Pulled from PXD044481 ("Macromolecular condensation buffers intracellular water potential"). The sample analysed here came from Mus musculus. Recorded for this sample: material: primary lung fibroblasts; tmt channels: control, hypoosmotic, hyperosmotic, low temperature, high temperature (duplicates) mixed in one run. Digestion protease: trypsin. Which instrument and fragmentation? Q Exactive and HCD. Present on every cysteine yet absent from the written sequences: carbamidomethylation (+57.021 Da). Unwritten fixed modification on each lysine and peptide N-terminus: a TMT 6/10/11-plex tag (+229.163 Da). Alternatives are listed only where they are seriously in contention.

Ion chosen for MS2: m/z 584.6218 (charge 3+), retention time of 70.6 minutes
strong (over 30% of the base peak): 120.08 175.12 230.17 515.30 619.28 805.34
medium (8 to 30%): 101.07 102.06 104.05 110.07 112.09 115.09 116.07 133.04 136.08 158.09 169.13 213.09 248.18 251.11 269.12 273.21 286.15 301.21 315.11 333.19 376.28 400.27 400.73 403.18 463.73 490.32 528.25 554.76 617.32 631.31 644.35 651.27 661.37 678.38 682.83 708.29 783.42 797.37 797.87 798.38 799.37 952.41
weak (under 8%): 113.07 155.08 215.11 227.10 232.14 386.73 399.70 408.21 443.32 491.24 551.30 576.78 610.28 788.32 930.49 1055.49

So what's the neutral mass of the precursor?
1750.844 Da; that is (m/z − 1.00728) times 3.

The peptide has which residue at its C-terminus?
Arginine, i.e. R.

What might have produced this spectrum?
AVDERFPGCMQGR
P(correct): 0.99

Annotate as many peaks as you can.
  101.07 imm. Q
  102.06 imm. E
  104.05 imm. M
  112.09 imm. R-NH3
  120.08 imm. F
  133.04 imm. C(cam)
  155.08 int. PG
  158.09 y1-NH3+
  175.12 y1+
  215.11 y2-NH3+
  230.17 intact tag
  232.14 y2+
  273.21 a1+
  286.15 int. ER
  301.21 b1+
  315.11 int. PGC
  400.27 b2+
  400.73 b5++
  403.18 y7++
  491.24 y4+
  515.30 b3+
  551.30 b8++
  554.76 y9++
  610.28 y10-H2O++
  619.28 y10++
  631.31 b9++
  644.35 b4+
  651.27 y5+
  708.29 y6+
  783.42 b5-NH3+
  788.32 y7-NH3+
  805.34 y7+
  930.49 b6-NH3+
  952.41 y8+

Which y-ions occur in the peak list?
y1, y2, y4, y5, y6, y7, y8, y9 and y10.

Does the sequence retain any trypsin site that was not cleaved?
Total missed: 1 (after R5).